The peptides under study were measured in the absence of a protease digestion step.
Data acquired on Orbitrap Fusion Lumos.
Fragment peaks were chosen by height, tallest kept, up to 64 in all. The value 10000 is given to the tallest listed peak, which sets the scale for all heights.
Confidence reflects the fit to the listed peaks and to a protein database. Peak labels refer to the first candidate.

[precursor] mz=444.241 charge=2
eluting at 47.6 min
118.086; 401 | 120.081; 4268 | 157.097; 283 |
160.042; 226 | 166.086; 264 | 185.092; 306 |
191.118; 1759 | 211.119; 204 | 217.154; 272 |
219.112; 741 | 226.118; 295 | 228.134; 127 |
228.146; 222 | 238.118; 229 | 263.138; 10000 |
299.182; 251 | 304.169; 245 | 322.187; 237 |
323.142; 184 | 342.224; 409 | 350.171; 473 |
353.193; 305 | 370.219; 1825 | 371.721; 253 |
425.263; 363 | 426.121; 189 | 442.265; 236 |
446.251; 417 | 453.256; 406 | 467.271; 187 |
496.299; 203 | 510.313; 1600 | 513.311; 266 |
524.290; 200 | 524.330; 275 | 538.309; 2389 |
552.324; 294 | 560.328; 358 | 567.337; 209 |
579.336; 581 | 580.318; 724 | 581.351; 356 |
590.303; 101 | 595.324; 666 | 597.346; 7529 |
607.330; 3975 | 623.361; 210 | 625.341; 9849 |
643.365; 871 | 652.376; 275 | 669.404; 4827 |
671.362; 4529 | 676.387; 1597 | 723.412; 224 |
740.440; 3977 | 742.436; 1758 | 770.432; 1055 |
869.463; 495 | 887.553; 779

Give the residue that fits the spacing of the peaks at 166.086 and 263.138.
With a residue mass of 97.053, proline (P) matches the gap of 97.052.

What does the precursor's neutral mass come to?
M = (m/z − 1.00728) × 2 = 886.467 Da.

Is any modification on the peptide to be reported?
No.

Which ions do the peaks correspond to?
y2 (263.14); b7 (625.34); a7 (597.35); imm(F) (120.08); b7-H2O (607.33); b6 (538.31); b4 (370.22); a6 (510.31); y3 (350.17); a4 (342.22); int. SP (185.09); b4-NH3 (353.19); int. SP-CO (157.10); y1 (166.09); b3 (299.18); b7-H2O 2+ (304.17); b2 (228.15); b2-NH3 (211.12); b5 (467.27)

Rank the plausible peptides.
* RAAAPASPF: 0.99

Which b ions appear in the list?
b2, b3, b4, b5, b6 and b7.

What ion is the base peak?
The peak at m/z 263.138 comes from y2, that is, the last 2 residues (PF), charge 1+.

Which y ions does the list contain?
y1, y2 and y3.